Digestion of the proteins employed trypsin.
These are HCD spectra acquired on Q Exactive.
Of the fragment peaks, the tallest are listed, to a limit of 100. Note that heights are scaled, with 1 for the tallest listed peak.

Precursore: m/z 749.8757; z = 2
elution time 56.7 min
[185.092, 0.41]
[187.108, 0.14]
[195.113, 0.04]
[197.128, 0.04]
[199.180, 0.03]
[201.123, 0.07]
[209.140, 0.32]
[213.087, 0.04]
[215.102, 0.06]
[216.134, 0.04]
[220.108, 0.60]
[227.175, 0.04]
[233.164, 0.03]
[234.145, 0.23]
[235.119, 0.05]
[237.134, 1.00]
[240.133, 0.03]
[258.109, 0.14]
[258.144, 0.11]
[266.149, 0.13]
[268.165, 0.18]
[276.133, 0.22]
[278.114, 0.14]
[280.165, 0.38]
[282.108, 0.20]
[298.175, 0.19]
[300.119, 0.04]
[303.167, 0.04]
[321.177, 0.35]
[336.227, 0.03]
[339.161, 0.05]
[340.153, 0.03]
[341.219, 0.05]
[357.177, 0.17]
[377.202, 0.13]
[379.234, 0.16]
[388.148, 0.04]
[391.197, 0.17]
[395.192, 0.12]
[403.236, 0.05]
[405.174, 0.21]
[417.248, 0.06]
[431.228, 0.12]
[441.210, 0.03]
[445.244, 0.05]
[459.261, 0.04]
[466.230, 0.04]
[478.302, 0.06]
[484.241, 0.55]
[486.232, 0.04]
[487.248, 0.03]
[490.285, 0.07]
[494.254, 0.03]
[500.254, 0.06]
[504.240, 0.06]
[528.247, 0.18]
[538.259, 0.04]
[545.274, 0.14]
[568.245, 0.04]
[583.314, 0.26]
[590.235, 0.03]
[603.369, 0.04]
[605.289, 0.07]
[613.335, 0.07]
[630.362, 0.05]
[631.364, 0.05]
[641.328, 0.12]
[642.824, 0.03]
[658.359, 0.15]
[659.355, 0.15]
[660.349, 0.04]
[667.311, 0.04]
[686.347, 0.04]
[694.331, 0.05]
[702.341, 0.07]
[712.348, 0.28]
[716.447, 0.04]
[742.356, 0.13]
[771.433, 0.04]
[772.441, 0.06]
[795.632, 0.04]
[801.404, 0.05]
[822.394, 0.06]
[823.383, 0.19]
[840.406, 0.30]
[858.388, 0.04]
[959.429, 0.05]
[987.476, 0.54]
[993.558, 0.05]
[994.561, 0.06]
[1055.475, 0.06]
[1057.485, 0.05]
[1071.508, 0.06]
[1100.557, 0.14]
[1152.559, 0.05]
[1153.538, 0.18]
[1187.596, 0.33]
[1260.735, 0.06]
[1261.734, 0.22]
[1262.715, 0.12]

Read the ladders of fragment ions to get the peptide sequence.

With m/z 749.8757 and charge 2+, the precursor has a neutral mass of 1497.737 Da.

The y-ion series, read from the C-terminus, with a start of 19.018 (water plus a proton):
y2 234.145: +215.127 = a gap that may be K + S (this step gives no order)
y3 321.177: +87.032 = S
y4 484.241: +163.064 = Y
y5 583.314: +99.073 = V
y6 712.348: +129.034 = E
y7 840.406: +128.058 = Q
y8 987.476: +147.070 = F
y9 1100.557: +113.081 = L/I
y10 1187.596: +87.039 = S
Last y ion to whole peptide (MH+): 311.15 = a gap, left open

Partial sequence: <gap 311.15>SLFQEVYS<gap 215.127>. I and L are not distinguished.

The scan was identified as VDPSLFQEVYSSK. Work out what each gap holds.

VDP accounts for the 311.15 gap (calc. 311.148).
SK accounts for the 215.127 gap (calc. 215.127).
The peptide's calculated mass is 1497.735 Da.

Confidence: 0.99
Marked peaks: a2 (187.108), b2 (215.102), y2-H2O (216.134), y2 (234.145), int. PSL-H2O (280.165), int. DPS-H2O (282.108), int. PSL (298.175), int. DPS (300.119), y3-H2O (303.167), y3 (321.177), int. QEV (357.177), int. FQE (405.174), int. PSLF (445.244), y4-H2O (466.230), y4 (484.241), b5-H2O (494.254), y5 (583.314), b6-H2O (641.328), y11^2 (642.824), y6-H2O (694.331), int. PSLFQE (702.341), y6 (712.348), y7-H2O (822.394), y7-NH3 (823.383), y7 (840.406), y8 (987.476), y9 (1100.557), y10 (1187.596)
Likely also present: VHPGIYNLLLTEK, 2+, precursor 748.93. Ions: b2 (237.134), y3 (377.202), y4 (490.285), y5 (603.369), y8 (993.558)